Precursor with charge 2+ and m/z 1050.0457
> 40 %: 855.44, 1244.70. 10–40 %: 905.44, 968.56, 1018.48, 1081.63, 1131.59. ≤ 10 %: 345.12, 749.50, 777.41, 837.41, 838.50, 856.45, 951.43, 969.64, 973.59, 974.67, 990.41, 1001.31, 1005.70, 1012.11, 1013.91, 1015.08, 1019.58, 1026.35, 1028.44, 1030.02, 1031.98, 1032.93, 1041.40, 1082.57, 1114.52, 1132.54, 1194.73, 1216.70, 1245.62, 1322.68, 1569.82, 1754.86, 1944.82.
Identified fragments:
- y7, 855.44
- y8 +I, 968.56
- y9 +I, 1081.63
- y10 +I, 1194.73
- y11 +Q, 1322.68
- y13 +SC[Carbamidomethyl], 1569.82
- y15 +AN, 1754.86
- b1 +[TMT6plex]-D, 345.12
- b5, 777.41
- b6 +Q, 905.44
- b7 +I, 1018.48
- b8 +I, 1131.59
- b9 +I, 1244.70
- y7-H2O, 837.41
- y7-NH3, 838.50
- y8-NH3, 951.43
- b8-NH3, 1114.52
- a5, 749.50
- a7, 990.41
- a9, 1216.70
- y7 iso1, 856.45
- y8 iso1, 969.64
- b7 iso1, 1019.58
- y9 iso1, 1082.57
- b8 iso1, 1132.54
- b9 iso1, 1245.62
Peptide matches:
* [TMT6plex]-DANSC[Carbamidomethyl]QIIIPQNQVNR (strong, 90%)
Mods: a TMT 6/10/11-plex tag on the N-terminus and carbamidomethylation on C5; Elemental formula: C84[13C]4H148N27[15N]O29S; Mass error: -1.1 ppm; Matched intensity: 87%; Cleavages seen: 7 of 15; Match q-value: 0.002; Observed mass: 2098.077 Da; Peptide ends: one end was not made by the enzyme; Residues whose order the peaks leave open: A2-N3, S4-C5, P10-R16

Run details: Source organism: Homo sapiens. The sample: fraction: 17. The peptides result from digestion with trypsin. MS instrument: Orbitrap Fusion Lumos | fragmentation: CID. The fragment scans are low resolution (about ±0.5 m/z).